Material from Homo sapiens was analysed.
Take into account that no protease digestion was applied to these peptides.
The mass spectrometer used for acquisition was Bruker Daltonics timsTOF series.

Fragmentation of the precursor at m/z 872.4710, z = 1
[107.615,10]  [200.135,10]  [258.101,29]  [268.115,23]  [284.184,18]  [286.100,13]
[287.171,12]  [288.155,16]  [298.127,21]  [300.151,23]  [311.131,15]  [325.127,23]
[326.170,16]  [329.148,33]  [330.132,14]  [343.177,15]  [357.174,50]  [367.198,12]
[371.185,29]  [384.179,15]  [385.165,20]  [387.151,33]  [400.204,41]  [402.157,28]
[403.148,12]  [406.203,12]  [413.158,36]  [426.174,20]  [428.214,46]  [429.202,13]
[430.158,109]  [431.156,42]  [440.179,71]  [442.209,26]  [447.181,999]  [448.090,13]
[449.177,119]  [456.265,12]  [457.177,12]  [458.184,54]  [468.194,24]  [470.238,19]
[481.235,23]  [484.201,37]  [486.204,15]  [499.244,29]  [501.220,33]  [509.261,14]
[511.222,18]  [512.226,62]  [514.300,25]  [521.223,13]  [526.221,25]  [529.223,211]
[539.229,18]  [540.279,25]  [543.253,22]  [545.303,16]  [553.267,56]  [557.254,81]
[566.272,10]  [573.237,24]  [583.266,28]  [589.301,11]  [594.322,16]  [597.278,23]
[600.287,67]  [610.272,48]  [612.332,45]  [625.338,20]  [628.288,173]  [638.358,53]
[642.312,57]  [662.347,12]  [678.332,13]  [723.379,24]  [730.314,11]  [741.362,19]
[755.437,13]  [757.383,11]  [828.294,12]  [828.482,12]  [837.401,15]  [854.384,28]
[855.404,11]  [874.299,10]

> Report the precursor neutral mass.
Neutral mass: 871.464 Da; formula: (m/z − 1.00728) × 1.

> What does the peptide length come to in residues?
Its length is 9 residues.

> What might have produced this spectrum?
AEAGEAVLL [98%]

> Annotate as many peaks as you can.
311.131 b4-H2O
329.148 b4
440.179 b5-H2O
458.184 b5
501.220 a6
511.222 b6-H2O
529.223 b6
600.287 a7
610.272 b7-H2O
628.288 b7
723.379 b8-H2O
741.362 b8

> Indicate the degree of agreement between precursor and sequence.
The deviation from the calculated m/z of 872.4724 is -1.6 ppm.

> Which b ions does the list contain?
b4, b5, b6, b7 and b8.

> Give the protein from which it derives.
Uncharacterized protein KIAA2013 (KIAA2013, Q8IYS2), residues 135 to 143.